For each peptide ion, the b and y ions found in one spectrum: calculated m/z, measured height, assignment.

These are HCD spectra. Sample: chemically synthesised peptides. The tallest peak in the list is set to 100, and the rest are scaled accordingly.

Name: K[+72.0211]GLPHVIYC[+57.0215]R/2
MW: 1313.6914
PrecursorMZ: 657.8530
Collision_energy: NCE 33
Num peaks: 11
175.119 34 y1
258.145 100 b2
303.174 8 b5^2+
371.229 92 b3
468.282 3 b4
557.795 8 y9^2+
605.341 17 b5
704.409 15 b6
817.493 11 b7
980.556 5 b8
1114.583 9 y9

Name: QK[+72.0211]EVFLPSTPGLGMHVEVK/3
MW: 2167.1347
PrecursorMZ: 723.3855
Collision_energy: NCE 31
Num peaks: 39
147.113 59 y1
246.181 23 y2
306.179 1 y5^2+
329.182 19 b2
352.684 2 b5^2+
375.224 9 y3
400.210 4 y7^2+
409.226 6 b6^2+
456.752 5 y8^2+
458.225 11 b3
474.292 6 y4
501.269 8 b8^2+
533.789 50 y10^2+
557.293 16 b4
584.313 11 y11^2+
611.351 14 y5
627.829 2 y12^2+
628.830 2 b11^2+
676.356 15 y13^2+
704.361 33 b5
713.882 10 b13^2+
732.898 1 y14^2+
742.392 9 y6
799.413 65 y7
806.432 9 y15^2+
817.445 46 b6
897.466 5 b16^2+
912.497 21 y8
914.498 14 b7
969.519 19 y9
1001.530 6 b8
1011.522 17 b18^2+
1066.571 100 y10
1102.578 4 b9
1167.619 3 y11
1254.651 3 y12
1256.652 6 b11
1351.704 5 y13
1464.788 2 y14

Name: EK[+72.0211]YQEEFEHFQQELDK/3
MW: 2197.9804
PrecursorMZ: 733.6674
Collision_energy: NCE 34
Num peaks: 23
147.113 86 y1
262.140 88 y2
330.166 70 b2
375.224 48 y3
380.695 4 y6^2+
493.229 9 b3
504.266 25 y4
522.759 38 y8^2+
587.280 29 y9^2+
621.288 50 b4
632.325 20 y5
660.815 26 y10^2+
725.336 28 y11^2+
760.384 60 y6
789.857 59 y12^2+
853.886 30 y13^2+
907.452 100 y7
935.418 78 y14^2+
1044.511 71 y8
1173.553 32 y9
1320.622 27 y10
1449.664 14 y11
1578.707 25 y12

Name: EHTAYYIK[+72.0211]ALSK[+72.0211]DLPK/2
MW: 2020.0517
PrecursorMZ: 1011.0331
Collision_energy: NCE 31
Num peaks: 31
147.113 23 y1
244.166 70 y2
267.109 100 b2
357.250 21 y3
368.156 35 b3
439.194 23 b4
472.277 17 y4
539.764 1 b8^2+
602.257 27 b5
672.393 14 y5
675.340 1 b11^2+
759.425 24 y6
765.320 23 b6
832.912 1 b13^2+
872.509 16 y7
878.404 11 b7
889.454 2 b14^2+
943.546 33 y8
946.512 5 y15^2+
1078.520 13 b8
1143.662 23 y9
1149.557 3 b9
1256.746 16 y10
1262.642 3 b10
1349.674 1 b11
1419.809 17 y11
1582.873 5 y12
1653.910 6 y13
1664.817 7 b13
1754.958 3 y14
1777.901 1 b14

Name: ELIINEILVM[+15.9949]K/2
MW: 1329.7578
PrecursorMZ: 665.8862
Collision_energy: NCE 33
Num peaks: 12
147.113 17 y1
243.134 100 b2
294.148 35 y2
356.218 29 b3
393.217 28 y3
506.301 29 y4
583.345 9 b5
619.385 17 y5
748.427 13 y6
862.470 52 y7
975.554 35 y8
1088.638 8 y9